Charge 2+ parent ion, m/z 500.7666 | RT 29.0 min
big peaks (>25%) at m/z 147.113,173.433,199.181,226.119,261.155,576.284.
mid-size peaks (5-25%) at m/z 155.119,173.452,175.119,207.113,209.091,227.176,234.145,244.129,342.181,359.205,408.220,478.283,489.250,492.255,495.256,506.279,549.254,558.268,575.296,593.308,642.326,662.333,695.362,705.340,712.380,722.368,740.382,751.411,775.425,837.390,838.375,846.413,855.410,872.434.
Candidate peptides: {"(+26.02)-KGFFSFNK": 0.90}
Error: +0.8 ppm
Bond coverage: 6 of 7
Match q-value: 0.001
Protein's organism: Clostridioides difficile
Stretches of unproven order: G2-F3
Fragment ions: 147.113 y1; 155.119 b1; 244.129 y2-17; 261.155 y2; 342.181 b3-17; 359.205 b3; 408.220 y3; 478.283 a4; 489.250 b4-17; 492.255 prec-17^2; 495.256 y4; 506.279 b4; 575.296 b5-18; 576.284 b5-17; 593.308 b5; 642.326 y5; 712.380 a6; 722.368 b6-18; 740.382 b6; 837.390 b7-17; 846.413 y7

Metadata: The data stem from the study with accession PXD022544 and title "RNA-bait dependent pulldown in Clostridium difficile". Source species: Clostridioides difficile 630. The sample: strain: 630; material: cell lysate; extract: RNA-bait pull-down eluate (streptavidin beads). Protease for the digest: trypsin. Instrument: Orbitrap Fusion, HCD.